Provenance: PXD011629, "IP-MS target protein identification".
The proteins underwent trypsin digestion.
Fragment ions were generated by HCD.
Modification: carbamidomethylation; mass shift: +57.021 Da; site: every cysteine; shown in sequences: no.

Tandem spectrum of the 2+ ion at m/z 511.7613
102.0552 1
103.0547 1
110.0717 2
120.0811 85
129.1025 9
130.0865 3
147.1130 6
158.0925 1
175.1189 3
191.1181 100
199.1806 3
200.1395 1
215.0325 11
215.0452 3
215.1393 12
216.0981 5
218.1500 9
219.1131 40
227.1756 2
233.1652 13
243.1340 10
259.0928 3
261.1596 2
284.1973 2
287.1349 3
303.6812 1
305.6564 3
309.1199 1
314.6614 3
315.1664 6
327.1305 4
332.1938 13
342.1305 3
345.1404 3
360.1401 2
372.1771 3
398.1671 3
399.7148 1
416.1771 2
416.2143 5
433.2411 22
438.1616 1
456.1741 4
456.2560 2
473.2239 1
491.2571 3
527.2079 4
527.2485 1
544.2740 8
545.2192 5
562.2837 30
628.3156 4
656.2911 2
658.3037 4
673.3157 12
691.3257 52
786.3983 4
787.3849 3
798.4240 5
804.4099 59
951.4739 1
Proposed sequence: AFLEETNAK, probability 0.99
Elemental formula: C45H71N11O16 | Protein match: Dedicator of cytokinesis protein 10 (DOCK10, Q96BY6) | Residues whose order the peaks leave open: none
What each peak is: 191.1181 is a2 | 120.0811 is immonium F | 804.4099 is y7 | 691.3257 is b6 | 219.1131 is b2 | 562.2837 is y5 | 433.2411 is y4 | 233.1652 is internal FL-CO | 332.1938 is b3 | 673.3157 is b6-H2O | 215.1393 is internal LE-CO | 243.1340 is internal LE | 129.1025 is y1-H2O | 218.1500 is y2 | 544.2740 is y5-H2O | 315.1664 is y3-NH3 | 147.1130 is y1 | 416.2143 is y4-NH3 | 216.0981 is internal TN | 786.3983 is y7-H2O | 327.1305 is internal ETN-H2O | 287.1349 is internal TNA | 130.0865 is y1-NH3 | 787.3849 is y7-NH3 | 372.1771 is internal LEE | 345.1404 is internal ETN | 342.1305 is internal EET-H2O | 259.0928 is internal EE | 416.1771 is internal ETNA | 261.1596 is internal FL | 360.1401 is internal EET | 200.1395 is y2-H2O | 102.0552 is immonium E | 951.4739 is y8 | 473.2239 is internal LEET